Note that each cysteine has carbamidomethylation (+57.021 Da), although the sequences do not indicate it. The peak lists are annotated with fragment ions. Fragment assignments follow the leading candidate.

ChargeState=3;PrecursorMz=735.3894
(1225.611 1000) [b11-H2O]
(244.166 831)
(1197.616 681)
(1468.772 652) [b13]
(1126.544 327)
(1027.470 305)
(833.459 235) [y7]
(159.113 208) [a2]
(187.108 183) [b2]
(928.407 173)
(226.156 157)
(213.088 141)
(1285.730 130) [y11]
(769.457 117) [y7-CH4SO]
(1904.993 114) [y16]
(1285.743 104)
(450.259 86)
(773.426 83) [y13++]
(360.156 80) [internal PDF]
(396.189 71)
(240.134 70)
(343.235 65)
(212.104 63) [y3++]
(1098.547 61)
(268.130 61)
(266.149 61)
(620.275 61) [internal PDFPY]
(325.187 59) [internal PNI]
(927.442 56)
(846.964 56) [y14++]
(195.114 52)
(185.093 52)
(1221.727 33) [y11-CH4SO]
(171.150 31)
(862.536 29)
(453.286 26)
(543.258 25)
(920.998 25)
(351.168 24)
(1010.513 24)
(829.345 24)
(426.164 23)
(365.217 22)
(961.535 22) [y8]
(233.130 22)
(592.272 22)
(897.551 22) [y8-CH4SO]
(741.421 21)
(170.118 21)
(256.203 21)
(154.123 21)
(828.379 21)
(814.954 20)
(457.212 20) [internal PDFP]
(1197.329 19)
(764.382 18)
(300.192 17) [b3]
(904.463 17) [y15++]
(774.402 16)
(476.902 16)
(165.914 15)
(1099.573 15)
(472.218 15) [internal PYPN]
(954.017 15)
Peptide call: SVLPDFPYPNIKPLVTM[Oxidation]TR (prob. 0.90)
Modified residues: oxidation on M17
Elemental formula: C102H162N24O28S
Calculated monoisotopic mass: 2203.1711 Da
Error: -11.2 ppm
Explained intensity: 45%
Backbone bonds with an ion: 10 of 18

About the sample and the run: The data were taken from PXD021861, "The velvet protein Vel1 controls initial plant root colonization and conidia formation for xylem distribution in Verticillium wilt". The origin of the sample is Verticillium dahliae JR2. Sample conditions: strain: JR2; material: mycelium; medium: potato dextrose medium; time: 72 h growth; extract: GFP-Trap affinity pull-down. Digestion protease: trypsin. For these measurements the instrument was Q Exactive HF. These are deconvoluted peaks, so an ion of higher charge, the precursor included, can appear at its 1+ m/z.